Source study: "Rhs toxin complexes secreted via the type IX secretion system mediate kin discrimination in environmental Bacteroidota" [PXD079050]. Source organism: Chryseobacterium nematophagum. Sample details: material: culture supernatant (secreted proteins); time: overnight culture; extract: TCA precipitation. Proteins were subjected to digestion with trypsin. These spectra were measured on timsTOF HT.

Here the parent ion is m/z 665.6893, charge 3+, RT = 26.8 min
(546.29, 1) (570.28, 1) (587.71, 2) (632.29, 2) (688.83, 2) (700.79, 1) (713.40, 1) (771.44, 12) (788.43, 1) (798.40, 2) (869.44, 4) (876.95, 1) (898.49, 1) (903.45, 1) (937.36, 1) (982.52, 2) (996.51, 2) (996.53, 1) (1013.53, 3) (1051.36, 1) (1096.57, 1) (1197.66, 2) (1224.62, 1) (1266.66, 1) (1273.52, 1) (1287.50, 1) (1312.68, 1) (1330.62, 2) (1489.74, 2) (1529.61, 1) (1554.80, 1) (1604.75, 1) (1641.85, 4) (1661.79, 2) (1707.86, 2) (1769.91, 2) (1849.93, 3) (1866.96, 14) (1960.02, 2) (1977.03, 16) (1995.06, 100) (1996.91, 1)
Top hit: KPQSEIDAINQPKEEIR, probability 99%
Molecular formula: C85H143N25O30 | Calculated mass: 1994.0433 Da | Mass error: +1.4 ppm | Share of listed intensity explained: 78% | Cleavages seen: 13 of 16 | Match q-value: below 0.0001 | Precursor neutral mass: 1994.046 Da | Order taken from the database: P12-K13, I16-R17
Assignments: {"1995.06": "precursor", "1866.96": "y16", "771.44": "y6", "869.44": "b8", "1641.85": "y14", "1013.53": "y8", "1849.93": "y16-NH3", "1769.91": "y15", "1707.86": "b15", "1197.66": "y10", "982.52": "b9", "798.40": "b7", "996.51": "y8-NH3", "1312.68": "y11", "1554.80": "y13", "570.28": "b5", "546.29": "y4", "1224.62": "b11", "1096.57": "b10", "876.95": "y15-NH3²⁺", "713.40": "y12²⁺"}